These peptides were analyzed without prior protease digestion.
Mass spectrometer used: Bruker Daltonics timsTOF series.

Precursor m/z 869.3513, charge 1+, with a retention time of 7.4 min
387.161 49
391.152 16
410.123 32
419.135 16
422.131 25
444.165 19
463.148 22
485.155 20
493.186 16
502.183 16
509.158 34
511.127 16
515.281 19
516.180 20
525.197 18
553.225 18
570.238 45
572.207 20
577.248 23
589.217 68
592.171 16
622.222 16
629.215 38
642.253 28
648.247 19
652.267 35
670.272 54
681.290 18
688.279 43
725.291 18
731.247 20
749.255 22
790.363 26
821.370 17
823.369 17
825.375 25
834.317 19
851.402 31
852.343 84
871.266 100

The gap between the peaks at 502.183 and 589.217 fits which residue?
The gap comes to 87.034. The residue that fits is serine (S), residue mass 87.032.

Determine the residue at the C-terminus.
Tyrosine, i.e. Y.

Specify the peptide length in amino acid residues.
Peptide length = 9 residues.

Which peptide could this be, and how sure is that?
GSDGGQSVY
Chance of being right: 0.85
Other contenders: GDNSQSVY, probability 0.10
The evidence is split between these peptides.

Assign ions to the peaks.
485.155 [b6-NH3]; 502.183 [b6]; 572.207 [b7-NH3]; 589.217 [b7]; 670.272 [b8-H2O]; 688.279 [b8]; 725.291 [y7]; 852.343 [p-NH3]

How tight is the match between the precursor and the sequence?
Using the theoretical m/z of 869.3636, one obtains an error of -14.1 ppm.

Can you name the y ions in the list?
y7.